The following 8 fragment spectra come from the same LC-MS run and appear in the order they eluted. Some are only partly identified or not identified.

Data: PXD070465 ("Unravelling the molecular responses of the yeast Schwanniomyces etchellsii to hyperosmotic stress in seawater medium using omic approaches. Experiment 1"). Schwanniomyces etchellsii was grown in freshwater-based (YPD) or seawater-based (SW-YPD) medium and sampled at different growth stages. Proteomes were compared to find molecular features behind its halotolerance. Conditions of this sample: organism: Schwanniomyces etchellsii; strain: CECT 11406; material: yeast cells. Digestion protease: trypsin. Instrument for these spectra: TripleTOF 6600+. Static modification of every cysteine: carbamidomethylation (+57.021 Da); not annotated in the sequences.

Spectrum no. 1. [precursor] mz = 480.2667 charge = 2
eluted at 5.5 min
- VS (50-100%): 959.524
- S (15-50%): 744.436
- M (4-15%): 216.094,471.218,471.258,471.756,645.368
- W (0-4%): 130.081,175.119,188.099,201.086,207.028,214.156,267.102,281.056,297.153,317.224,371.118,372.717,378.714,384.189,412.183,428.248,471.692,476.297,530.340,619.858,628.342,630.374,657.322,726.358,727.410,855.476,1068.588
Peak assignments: {"y1": 175.119, "b3-H2O": 297.153, "b4-H2O": 412.183, "prec-H2O 2+": 471.258, "prec-NH3 2+": 471.756, "y4": 530.340, "y5-NH3": 628.342, "y5": 645.368, "b6": 657.322, "y6-NH3": 727.410, "y6": 744.436, "prec": 959.524}
Candidate: NTVDNLKR
Match confidence: 99%
Modifications: none
Share of listed intensity explained: 77%
Bonds covered: 5 of 7
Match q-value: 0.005

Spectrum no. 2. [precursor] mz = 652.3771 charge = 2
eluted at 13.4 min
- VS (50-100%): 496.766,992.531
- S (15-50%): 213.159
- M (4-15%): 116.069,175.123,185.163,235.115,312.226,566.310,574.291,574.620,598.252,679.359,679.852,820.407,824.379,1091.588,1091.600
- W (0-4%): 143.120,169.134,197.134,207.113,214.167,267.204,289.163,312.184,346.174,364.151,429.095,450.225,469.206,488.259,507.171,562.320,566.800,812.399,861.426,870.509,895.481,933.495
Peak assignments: {"a2": 185.163, "b2": 213.159, "y2": 289.163, "b3": 312.226, "y8-NH3 2+": 488.259, "y8 2+": 496.766, "y7": 895.481, "y8": 992.531, "y9": 1091.600}
Candidate: VLVPVQEHINR
Match confidence: 90%
Modifications: none
Share of listed intensity explained: 63%
Bonds covered: 4 of 10
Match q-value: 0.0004

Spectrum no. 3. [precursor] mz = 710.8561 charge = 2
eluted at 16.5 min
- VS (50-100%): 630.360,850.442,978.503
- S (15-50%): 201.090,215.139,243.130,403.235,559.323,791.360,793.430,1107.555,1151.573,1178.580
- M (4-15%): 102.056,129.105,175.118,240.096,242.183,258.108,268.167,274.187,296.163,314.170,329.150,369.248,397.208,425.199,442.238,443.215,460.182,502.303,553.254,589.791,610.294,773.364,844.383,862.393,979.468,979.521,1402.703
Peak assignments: {"a1": 102.056, "y1": 175.118, "a2": 215.139, "b2": 243.130, "int. EQ": 258.108, "y2": 274.187, "b3-H2O": 296.163, "b3": 314.170, "y7 2+": 397.208, "y3": 403.235, "b4-H2O": 425.199, "b4": 443.215, "y4": 502.303, "b5-H2O": 553.254, "y5": 559.323, "y11 2+": 589.791, "b6-H2O": 610.294, "y6": 630.360, "b7": 791.360, "y7": 793.430, "b8-H2O": 844.383, "y8": 850.442, "b8": 862.393, "y9": 978.503, "y10": 1107.555, "y11": 1178.580}
Candidate: ELAEQGYAGVEVR
Match confidence: 99%
Modifications: none
Share of listed intensity explained: 83%
Bonds covered: 11 of 12
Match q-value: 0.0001

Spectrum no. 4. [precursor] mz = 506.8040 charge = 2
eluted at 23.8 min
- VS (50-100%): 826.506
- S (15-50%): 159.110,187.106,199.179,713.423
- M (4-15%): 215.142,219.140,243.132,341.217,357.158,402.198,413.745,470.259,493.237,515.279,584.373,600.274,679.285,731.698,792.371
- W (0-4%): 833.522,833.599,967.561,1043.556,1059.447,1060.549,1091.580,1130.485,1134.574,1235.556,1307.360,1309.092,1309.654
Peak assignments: {"a2": 159.110, "b2": 187.106, "int. LE": 243.132, "int. LNL": 341.217, "int. LELN": 470.259, "y5": 584.373, "y6": 713.423, "y7": 826.506}
Candidate: SVLELNLPK
Match confidence: 80%
Next best: SVLELNIPK (confidence 10%)

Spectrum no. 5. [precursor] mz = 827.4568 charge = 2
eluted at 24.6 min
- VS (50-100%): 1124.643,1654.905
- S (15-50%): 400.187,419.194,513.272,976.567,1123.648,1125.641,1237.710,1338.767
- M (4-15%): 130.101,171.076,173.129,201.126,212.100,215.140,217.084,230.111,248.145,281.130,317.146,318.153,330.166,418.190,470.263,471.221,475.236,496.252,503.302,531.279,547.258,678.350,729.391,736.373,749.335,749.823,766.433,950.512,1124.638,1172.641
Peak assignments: {"b2-H2O": 171.076, "b3": 317.146, "b4-H2O": 400.187, "b4": 418.190, "b5-H2O": 513.272, "b5": 531.279, "b6": 678.350, "y6": 766.433, "y8": 976.567, "y9": 1123.648}
Candidate: STQTIFPLQNVHIR
Match confidence: 90%
Modifications: none
Share of listed intensity explained: 32%
Bonds covered: 5 of 13
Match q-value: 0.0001

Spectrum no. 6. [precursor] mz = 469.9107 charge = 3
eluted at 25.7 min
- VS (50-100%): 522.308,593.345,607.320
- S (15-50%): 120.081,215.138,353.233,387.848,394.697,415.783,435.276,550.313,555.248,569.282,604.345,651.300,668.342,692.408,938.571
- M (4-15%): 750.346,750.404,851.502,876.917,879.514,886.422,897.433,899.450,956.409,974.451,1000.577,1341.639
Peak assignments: {"Imm-F": 120.081, "y3": 435.276, "y4": 522.308, "y5": 593.345, "b6-NH3": 651.300, "b8": 886.422}
Candidate: NGVHM[+15.9949]IFASFIR
Match confidence: 90%
Modifications: oxidation on M5
Share of listed intensity explained: 40%
Bonds covered: 3 of 11
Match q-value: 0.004

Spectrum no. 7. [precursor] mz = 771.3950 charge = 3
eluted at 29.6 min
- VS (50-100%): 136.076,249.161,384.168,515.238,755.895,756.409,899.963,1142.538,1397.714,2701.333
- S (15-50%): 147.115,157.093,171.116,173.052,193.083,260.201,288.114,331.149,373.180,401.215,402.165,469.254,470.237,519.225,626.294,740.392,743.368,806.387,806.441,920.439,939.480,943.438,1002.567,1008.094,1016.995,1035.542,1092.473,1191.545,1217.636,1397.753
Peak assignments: {"Imm-Y": 136.076, "y1": 147.115, "y2": 260.201, "b5": 402.165, "b6": 515.238, "y13 2+": 755.895}
Candidate: DGAGTLSVTPTAVDYDFKVDLK
Match confidence: 60%

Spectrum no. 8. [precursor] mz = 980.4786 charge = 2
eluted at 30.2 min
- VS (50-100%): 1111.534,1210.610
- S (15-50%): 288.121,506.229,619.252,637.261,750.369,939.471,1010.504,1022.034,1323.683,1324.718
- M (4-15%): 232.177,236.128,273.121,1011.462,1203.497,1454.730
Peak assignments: {"b3": 288.121, "b5": 506.229, "b6-H2O": 619.252, "b6": 637.261, "y9": 939.471, "y10": 1010.504, "y11": 1111.534, "y12": 1210.610, "y13": 1323.683, "y14": 1454.730}
Candidate: TGEAFMIVTATGDSTFVGR
Match confidence: 90%
Modifications: none
Share of listed intensity explained: 74%
Bonds covered: 7 of 18
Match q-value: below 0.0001